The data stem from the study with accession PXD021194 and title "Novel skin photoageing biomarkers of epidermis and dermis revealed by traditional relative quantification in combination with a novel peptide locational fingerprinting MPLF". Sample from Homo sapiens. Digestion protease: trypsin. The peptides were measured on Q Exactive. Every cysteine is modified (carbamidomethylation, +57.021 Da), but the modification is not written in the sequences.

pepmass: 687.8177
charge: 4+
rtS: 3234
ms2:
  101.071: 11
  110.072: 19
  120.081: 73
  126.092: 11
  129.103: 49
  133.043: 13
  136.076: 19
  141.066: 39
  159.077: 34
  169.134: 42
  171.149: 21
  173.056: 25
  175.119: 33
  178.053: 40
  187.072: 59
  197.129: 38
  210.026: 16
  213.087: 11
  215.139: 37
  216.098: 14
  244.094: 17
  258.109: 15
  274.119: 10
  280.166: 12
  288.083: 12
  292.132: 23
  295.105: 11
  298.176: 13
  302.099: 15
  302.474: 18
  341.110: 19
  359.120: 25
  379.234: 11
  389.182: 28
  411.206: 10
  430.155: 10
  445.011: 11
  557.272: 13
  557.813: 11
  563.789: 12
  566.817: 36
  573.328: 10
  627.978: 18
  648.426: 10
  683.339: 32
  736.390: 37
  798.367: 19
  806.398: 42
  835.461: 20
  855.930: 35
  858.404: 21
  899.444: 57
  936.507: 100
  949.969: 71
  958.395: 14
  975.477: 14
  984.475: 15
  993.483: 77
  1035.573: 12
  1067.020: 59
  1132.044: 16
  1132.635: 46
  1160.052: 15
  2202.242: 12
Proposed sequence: ADDGAGEFSTSVTRPSVLCDGQWHR (almost certain)
Modifications: only the fixed ones | Chemical formula: C115H174N36O41S | Precursor error: +2.1 ppm | Matched intensity: 49% | Bond coverage: 14 of 24 | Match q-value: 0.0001 | From protein: Laminin subunit alpha-5 (LAMA5, O15230) | Species: Homo sapiens | Observed mass: 2747.242 Da
Assigned peaks: imm. Q = 101.071, imm. H = 110.072, imm. F = 120.081, imm. C(cam) = 133.043, a2+ = 159.077, internal DG = 173.056, y1+ = 175.119, b2+ = 187.072, internal DGA = 244.094, internal AGE = 258.109, internal DDG = 288.083, b3+ = 302.099, b4-H2O+ = 341.110, b4+ = 359.120, b5+ = 430.155, internal PSVLC = 557.272, y5+ = 683.339, y6+ = 798.367, y13++ = 806.398, y14++ = 855.930, y15++ = 899.444, y16++ = 949.969, y7+ = 958.395, y17-H2O++ = 984.475, y17++ = 993.483, y18++ = 1067.020, y20++ = 1160.052